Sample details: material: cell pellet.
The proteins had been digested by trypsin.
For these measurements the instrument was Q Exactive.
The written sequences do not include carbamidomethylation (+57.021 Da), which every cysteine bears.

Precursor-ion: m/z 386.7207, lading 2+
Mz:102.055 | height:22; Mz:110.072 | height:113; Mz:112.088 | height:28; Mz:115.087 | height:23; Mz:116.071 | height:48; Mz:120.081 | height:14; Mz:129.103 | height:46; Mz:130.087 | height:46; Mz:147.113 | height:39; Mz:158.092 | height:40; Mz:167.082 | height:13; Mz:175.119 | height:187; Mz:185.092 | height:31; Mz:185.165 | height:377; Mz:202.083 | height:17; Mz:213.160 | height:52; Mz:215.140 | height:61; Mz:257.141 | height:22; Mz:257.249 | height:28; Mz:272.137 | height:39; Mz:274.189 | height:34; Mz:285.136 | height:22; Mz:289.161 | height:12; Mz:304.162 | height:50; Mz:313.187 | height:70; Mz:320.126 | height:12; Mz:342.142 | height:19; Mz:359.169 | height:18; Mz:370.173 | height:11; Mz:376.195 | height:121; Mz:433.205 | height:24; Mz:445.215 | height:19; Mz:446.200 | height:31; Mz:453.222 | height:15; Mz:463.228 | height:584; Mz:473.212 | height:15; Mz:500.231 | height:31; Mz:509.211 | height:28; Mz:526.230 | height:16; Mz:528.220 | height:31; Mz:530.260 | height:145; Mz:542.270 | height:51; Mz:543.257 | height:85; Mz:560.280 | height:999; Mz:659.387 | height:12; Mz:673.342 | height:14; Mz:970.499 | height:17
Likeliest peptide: VLPSSNR, secure, 99%
Matched intensity: 72%
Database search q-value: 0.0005
Precursor neutral mass: 771.427 Da
Marked peaks: 112.09 imm R-NH3; 158.09 y1-NH3; 167.08 int(PS-H2O); 175.12 y1; 185.09 int(PS); 185.17 a2; 202.08 int(SN); 213.16 b2; 272.14 y2-NH3; 289.16 y2; 359.17 y3-NH3; 376.20 y3; 445.22 y4-H2O; 446.20 y4-NH3; 463.23 y4; 542.27 y5-H2O; 543.26 y5-NH3; 560.28 y5